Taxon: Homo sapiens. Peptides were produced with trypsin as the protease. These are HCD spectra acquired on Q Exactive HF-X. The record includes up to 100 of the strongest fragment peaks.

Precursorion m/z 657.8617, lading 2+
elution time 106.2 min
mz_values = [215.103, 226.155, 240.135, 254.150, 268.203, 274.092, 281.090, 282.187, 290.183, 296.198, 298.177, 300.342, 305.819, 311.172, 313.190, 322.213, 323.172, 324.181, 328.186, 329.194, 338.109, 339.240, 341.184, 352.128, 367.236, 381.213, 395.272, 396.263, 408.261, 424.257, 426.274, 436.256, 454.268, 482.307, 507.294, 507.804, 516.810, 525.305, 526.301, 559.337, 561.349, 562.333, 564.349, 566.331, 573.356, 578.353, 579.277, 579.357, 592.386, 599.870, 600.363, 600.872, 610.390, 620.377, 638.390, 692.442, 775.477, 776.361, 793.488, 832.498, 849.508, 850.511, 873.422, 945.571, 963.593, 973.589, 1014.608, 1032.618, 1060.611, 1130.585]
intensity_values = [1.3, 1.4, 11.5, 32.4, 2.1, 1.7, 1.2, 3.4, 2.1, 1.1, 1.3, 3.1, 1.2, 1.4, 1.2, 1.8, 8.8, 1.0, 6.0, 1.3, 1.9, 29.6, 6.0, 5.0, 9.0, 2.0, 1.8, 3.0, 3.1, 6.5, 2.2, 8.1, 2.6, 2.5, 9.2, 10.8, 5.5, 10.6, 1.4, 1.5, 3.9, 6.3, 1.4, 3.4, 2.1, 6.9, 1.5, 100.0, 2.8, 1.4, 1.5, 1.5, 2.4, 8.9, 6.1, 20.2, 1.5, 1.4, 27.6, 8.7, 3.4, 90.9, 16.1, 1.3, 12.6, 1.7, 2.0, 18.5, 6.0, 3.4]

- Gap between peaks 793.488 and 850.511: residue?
  The gap comes to 57.023. The residue that fits is glycine (G), residue mass 57.021.

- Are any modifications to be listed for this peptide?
  Yes, it carries phosphorylation on S3 and a heavy SILAC label on R12.

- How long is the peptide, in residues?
  12 amino acid residues.

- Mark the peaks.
  282.187 y2+
395.272 y3+
482.307 y4+
579.357 y5+
692.442 y6+
793.488 y7+
850.511 y8+
963.593 y9+
1130.585 y10+
352.128 b3+
561.349 y5-H2O+
562.333 y5-NH3+
775.477 y7-H2O+
832.498 y8-H2O+
1032.618 y10-H3PO4+
516.810 y10-H3PO4++
573.356 y11-H3PO4++
254.150 b3-H3PO4+
367.236 b4-H3PO4+
424.257 b5-H3PO4+
525.305 b6-H3PO4+
638.390 b7-H3PO4+
281.090 internal LS[Phospho]
298.177 internal IPS
338.109 internal S[Phospho]LG

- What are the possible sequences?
  ALS[Phospho]LGTIPSLTR[Label:13C(6)]
How sure: 99%

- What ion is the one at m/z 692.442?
  Assignment for m/z 692.442: y6+, i.e. the last 6 residues (IPSLTR), charge 1+.

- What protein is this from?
  Transmembrane protein 201 (TMEM201, Q5SNT2), residues 452 to 463.

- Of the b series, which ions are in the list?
  b3.

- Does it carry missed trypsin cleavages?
  It has none.